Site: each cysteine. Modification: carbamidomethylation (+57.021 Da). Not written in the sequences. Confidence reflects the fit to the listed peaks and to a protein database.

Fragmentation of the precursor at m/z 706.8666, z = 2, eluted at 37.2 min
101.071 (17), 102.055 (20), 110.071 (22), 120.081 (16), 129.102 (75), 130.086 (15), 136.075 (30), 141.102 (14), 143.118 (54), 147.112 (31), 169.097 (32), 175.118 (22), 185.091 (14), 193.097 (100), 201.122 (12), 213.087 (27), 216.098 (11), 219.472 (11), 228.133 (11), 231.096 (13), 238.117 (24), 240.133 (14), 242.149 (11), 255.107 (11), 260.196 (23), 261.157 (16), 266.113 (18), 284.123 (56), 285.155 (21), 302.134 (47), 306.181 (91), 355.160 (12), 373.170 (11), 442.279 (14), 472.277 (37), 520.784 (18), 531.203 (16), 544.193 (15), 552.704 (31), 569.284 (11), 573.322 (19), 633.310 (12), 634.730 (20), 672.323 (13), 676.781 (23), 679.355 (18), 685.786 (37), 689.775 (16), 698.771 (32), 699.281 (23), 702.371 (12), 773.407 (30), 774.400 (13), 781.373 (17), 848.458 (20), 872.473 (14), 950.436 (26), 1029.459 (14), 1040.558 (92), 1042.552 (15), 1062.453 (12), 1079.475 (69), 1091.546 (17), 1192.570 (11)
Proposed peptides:
* ETAAPAVAETPDIK 99%
Elemental formula: C61H101N15O23 | Theoretical neutral mass: 1411.7195 Da | Intensity explained: 36% | Bonds covered: 10 of 13 | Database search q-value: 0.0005 | Protein: Small ribosomal subunit protein uS7 (RPS5, P46782) | Measured neutral mass: 1411.719 Da
Peak identities:
101.071 17 unassigned
102.055 20 a1
110.071 22 unassigned
120.081 16 unassigned
129.102 75 y1-H2O
130.086 15 y1-NH3
136.075 30 unassigned
141.102 14 unassigned
143.118 54 unassigned
147.112 31 y1
169.097 32 unassigned
175.118 22 unassigned
185.091 14 unassigned
193.097 100 unassigned
201.122 12 unassigned
213.087 27 b2-H2O
216.098 11 unassigned
219.472 11 unassigned
228.133 11 unassigned
231.096 13 b2
238.117 24 unassigned
240.133 14 int(AAP)
242.149 11 int(AVA)
255.107 11 unassigned
260.196 23 y2
261.157 16 unassigned
266.113 18 unassigned
284.123 56 b3-H2O
285.155 21 unassigned
302.134 47 b3
306.181 91 unassigned
355.160 12 b4-H2O
373.170 11 b4
442.279 14 unassigned
472.277 37 y4
520.784 18 y10(2+)
531.203 16 unassigned
544.193 15 unassigned
552.704 31 unassigned
569.284 11 unassigned
573.322 19 y5
633.310 12 unassigned
634.730 20 unassigned
672.323 13 unassigned
676.781 23 unassigned
679.355 18 unassigned
685.786 37 unassigned
689.775 16 unassigned
698.771 32 unassigned
699.281 23 unassigned
702.371 12 y6
773.407 30 y7
774.400 13 unassigned
781.373 17 unassigned
848.458 20 unassigned
872.473 14 y8
950.436 26 unassigned
1029.459 14 unassigned
1040.558 92 y10
1042.552 15 unassigned
1062.453 12 unassigned
1079.475 69 unassigned
1091.546 17 unassigned
1192.570 11 unassigned

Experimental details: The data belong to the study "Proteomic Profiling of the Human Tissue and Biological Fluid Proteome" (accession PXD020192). Source species: Homo sapiens. The sample: material: frontal cortex; clinical group: normal. The peptides result from digestion with trypsin. Instrument used: Q Exactive HF. Fragmentation used: HCD.